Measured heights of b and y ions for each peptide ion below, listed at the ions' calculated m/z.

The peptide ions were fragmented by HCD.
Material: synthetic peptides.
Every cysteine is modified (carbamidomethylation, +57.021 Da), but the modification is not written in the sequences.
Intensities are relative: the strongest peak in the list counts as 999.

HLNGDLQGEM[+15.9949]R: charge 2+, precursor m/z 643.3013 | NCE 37
(175.12, 132) <y1>; (251.15, 999) <b2>; (322.15, 69) <y2>; (365.19, 34) <b3>; (422.21, 21) <b4>;
(508.22, 38) <y4>; (537.24, 102) <b5>; (636.28, 22) <y5>; (650.33, 40) <b6>; (749.36, 72) <y6>;
(778.38, 22) <b7>; (835.41, 21) <b8>; (864.39, 16) <y7>; (921.41, 56) <y8>; (964.45, 41) <b9>;
(1035.45, 236) <y9>; (1148.54, 85) <y10>

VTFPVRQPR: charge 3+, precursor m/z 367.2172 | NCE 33
(175.12, 154) <y1>; (201.12, 81) <b2>; (272.17, 75) <y2>; (278.67, 23) <y4++>; (328.20, 25) <y5++>;
(376.73, 616) <y6++>; (400.23, 74) <y3>; (450.26, 752) <y7++>; (500.79, 999) <y8++>; (556.33, 16) <y4>;
(655.40, 21) <y5>; (752.45, 102) <y6>

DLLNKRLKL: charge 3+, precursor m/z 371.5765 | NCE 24
(132.10, 15) <y1>; (229.12, 71) <b2>; (260.20, 5) <y2>; (265.19, 3) <y4++>; (329.24, 9) <y5++>;
(342.20, 6) <b3>; (370.72, 3) <b6++>; (373.28, 3) <y3>; (386.26, 149) <y6++>; (427.27, 2) <b7++>;
(442.81, 999) <y7++>; (491.31, 53) <b8++>; (499.35, 63) <y8++>; (529.38, 6) <y4>; (657.48, 11) <y5>;
(771.52, 14) <y6>

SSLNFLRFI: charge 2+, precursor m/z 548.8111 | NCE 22
(132.10, 81) <y1>; (175.07, 223) <b2>; (279.17, 342) <y2>; (288.16, 92) <b3>; (402.20, 169) <b4>;
(405.24, 44) <y6++>; (409.73, 179) <b7++>; (435.27, 416) <y3>; (461.78, 396) <y7++>; (483.26, 85) <b8++>;
(505.30, 41) <y8++>; (548.36, 759) <y4>; (662.35, 44) <b6>; (695.42, 658) <y5>; (809.47, 999) <y6>;
(818.45, 337) <b7>; (922.55, 248) <y7>; (965.52, 140) <b8>; (1009.58, 23) <y8>

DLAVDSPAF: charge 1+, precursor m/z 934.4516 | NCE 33
(166.09, 55) <y1>; (229.12, 619) <b2>; (237.12, 143) <y2>; (300.16, 999) <b3>; (334.18, 929) <y3>;
(399.22, 116) <b4>; (421.21, 231) <y4>; (514.25, 45) <b5>; (536.24, 7) <y5>; (601.28, 47) <b6>;
(635.30, 9) <y6>; (706.34, 6) <y7>; (769.37, 13) <b8>

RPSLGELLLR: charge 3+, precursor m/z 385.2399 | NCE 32
(175.12, 539) <y1>; (201.15, 34) <y3++>; (254.16, 231) <b2>; (256.15, 26) <b5++>; (257.69, 26) <y4++>;
(288.20, 632) <y2>; (320.67, 20) <b6++>; (341.19, 409) <b3>; (401.29, 999) <y3>; (454.28, 204) <b4>;
(511.30, 484) <b5>; (514.37, 597) <y4>; (640.34, 874) <b6>; (643.41, 115) <y5>; (700.44, 198) <y6>;
(753.43, 135) <b7>

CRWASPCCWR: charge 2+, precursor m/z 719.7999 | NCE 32
(175.12, 999) <y1>; (317.14, 256) <b2>; (361.20, 163) <y2>; (639.78, 218) <y9++>; (661.29, 400) <b5>;
(778.31, 601) <y5>; (865.34, 407) <y6>; (936.38, 478) <y7>; (1122.46, 919) <y8>

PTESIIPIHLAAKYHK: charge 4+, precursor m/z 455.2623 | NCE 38
(147.11, 271) <y1>; (199.11, 450) <b2>; (284.17, 443) <y2>; (328.15, 474) <b3>; (393.23, 176) <y10+++>;
(415.18, 999) <b4>; (415.75, 23) <y7++>; (447.24, 262) <y3>; (484.28, 832) <y8++>; (528.27, 232) <b5>;
(540.82, 108) <y9++>; (551.32, 22) <b10++>; (575.33, 121) <y4>; (589.35, 321) <y10++>; (641.35, 45) <b6>;
(646.37, 208) <y5>; (717.40, 574) <y6>; (830.49, 445) <y7>; (967.55, 208) <y8>; (1080.63, 23) <y9>

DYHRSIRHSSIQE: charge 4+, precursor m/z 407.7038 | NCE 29
(148.06, 356) <y1>; (279.10, 12) <b2>; (286.63, 10) <b4++>; (330.15, 6) <b5++>; (355.85, 14) <b8+++>;
(384.86, 84) <b9+++>; (386.69, 7) <b6++>; (413.87, 330) <b10+++>; (416.16, 10) <b3>; (451.57, 41) <b11+++>;
(464.74, 31) <b7++>; (494.25, 67) <b12+++>; (504.93, 9) <y12+++>; (533.27, 79) <b8++>; (576.79, 77) <b9++>;
(620.30, 999) <b10++>; (676.84, 227) <b11++>

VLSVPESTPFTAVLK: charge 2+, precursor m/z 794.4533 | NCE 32
(147.11, 20) <y1>; (213.16, 309) <b2>; (260.20, 27) <y2>; (300.19, 306) <b3>; (359.27, 15) <y3>;
(399.26, 19) <b4>; (430.30, 17) <y4>; (531.35, 30) <y5>; (595.33, 342) <y11++>; (644.86, 18) <y12++>;
(678.42, 5) <y6>; (775.47, 200) <y7>; (876.52, 38) <y8>; (963.55, 142) <y9>; (1092.59, 60) <y10>;
(1189.65, 999) <y11>; (1288.71, 21) <y12>; (1375.75, 76) <y13>

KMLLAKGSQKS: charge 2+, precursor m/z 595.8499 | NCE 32
(234.14, 399) <y2>; (260.14, 180) <b2>; (373.23, 179) <b3>; (466.28, 275) <y9++>; (486.31, 172) <b4>;
(506.26, 311) <y5>; (531.80, 206) <y10++>; (543.33, 679) <b10++>; (557.35, 157) <b5>; (634.35, 403) <y6>;
(685.44, 110) <b6>; (705.39, 542) <y7>; (818.47, 658) <y8>; (829.50, 108) <b8>; (931.56, 999) <y9>;
(957.55, 415) <b9>; (1062.60, 644) <y10>

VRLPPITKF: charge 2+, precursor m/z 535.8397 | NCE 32
(166.09, 588) <y1>; (233.66, 113) <b4++>; (256.18, 103) <b2>; (282.19, 91) <b5++>; (294.18, 390) <y2>;
(369.26, 211) <b3>; (389.25, 70) <b7++>; (395.23, 156) <y3>; (453.30, 24) <b8++>; (466.31, 66) <b4>;
(563.37, 25) <b5>; (605.37, 36) <y5>; (676.45, 999) <b6>; (702.42, 76) <y6>; (777.50, 896) <b7>;
(815.50, 30) <y7>